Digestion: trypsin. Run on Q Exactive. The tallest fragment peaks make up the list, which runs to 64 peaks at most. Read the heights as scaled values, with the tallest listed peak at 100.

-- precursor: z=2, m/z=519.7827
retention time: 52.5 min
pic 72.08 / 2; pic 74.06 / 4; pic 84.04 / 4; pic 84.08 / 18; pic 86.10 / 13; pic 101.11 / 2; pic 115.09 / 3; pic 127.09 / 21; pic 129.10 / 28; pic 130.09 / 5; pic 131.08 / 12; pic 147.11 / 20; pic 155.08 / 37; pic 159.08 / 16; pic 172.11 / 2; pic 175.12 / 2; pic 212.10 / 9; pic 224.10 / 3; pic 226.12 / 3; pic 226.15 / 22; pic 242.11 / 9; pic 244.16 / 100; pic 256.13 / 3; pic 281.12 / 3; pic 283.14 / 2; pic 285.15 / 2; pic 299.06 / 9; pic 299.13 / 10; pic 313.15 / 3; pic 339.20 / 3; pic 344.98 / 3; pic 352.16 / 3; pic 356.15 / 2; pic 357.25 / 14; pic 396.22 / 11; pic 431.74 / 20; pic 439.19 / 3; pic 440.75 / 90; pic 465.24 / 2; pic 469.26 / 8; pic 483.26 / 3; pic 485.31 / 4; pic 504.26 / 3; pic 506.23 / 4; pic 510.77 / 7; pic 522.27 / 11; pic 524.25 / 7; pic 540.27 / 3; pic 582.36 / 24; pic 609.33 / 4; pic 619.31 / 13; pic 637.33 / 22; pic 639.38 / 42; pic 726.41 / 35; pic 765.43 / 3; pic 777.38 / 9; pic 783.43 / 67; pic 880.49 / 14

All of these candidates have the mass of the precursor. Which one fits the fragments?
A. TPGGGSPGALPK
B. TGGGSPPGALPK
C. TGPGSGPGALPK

Chosen: C (TGPGSGPGALPK). Matched b and y ions: 10 for A, 9 for B and 14 for C.

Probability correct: 99%
Peak labels: 244.16 -> y2+, 440.75 -> y10++, 783.43 -> y9+, 639.38 -> y7+, 155.08 -> internal-GP, 726.41 -> y8+, 129.10 -> y1-H2O+, 582.36 -> y6+, 226.15 -> y2-H2O+, 127.09 -> internal-GP-CO, 431.74 -> y10-H2O++, 147.11 -> y1+, 84.08 -> imm K-NH3, 159.08 -> b2+, 880.49 -> y10+, 357.25 -> y3+, 86.10 -> imm L/I, 131.08 -> a2+, 299.13 -> internal-GPGS, 242.11 -> internal-PGS, 212.10 -> internal-GPG, 777.38 -> b10-H2O+, 469.26 -> y11++, 510.77 -> p-H2O++, 130.09 -> y1-NH3+, 74.06 -> a1+, 485.31 -> y5+, 765.43 -> y9-H2O+, 339.20 -> internal-PGAL, 224.10 -> internal-PGS-H2O, 226.12 -> internal-PGA, 439.19 -> b6-H2O+, 313.15 -> b4+, 256.13 -> b3+, 101.11 -> imm K, 285.15 -> a4+, 283.14 -> internal-GPGA